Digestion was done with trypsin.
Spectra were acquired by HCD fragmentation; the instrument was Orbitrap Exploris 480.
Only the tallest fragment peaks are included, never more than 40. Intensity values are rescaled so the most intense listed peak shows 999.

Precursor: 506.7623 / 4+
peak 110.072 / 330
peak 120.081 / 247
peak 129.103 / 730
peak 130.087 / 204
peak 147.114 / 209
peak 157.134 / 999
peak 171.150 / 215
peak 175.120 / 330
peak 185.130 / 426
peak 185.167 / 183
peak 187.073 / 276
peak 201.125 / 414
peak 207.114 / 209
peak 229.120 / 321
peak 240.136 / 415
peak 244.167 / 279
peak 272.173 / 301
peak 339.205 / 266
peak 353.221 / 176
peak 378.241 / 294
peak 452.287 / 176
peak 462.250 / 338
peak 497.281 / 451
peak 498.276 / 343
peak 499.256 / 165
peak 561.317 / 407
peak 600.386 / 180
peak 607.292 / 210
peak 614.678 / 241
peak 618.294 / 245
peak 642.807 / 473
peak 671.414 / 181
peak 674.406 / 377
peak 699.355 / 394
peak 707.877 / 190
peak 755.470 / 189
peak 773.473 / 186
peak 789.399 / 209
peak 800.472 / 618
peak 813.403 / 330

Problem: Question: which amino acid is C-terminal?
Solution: The residue is lysine (K).

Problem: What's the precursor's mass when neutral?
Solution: (m/z − 1.00728) × 4 = 2023.020 Da.

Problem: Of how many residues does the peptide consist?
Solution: Length: 19 residues.

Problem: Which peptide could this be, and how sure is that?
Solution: EGVIDILATDHAPHAAHEK (near certain)

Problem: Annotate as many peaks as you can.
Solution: [(110.07, "immonium H"), (129.10, "y1-H2O"), (130.09, "y1-NH3"), (147.11, "y1"), (187.07, "b2"), (207.11, "y3++"), (499.26, "y9++"), (607.29, "y11++"), (642.81, "y12++"), (699.36, "y13++"), (789.40, "y7"), (813.40, "y15++")]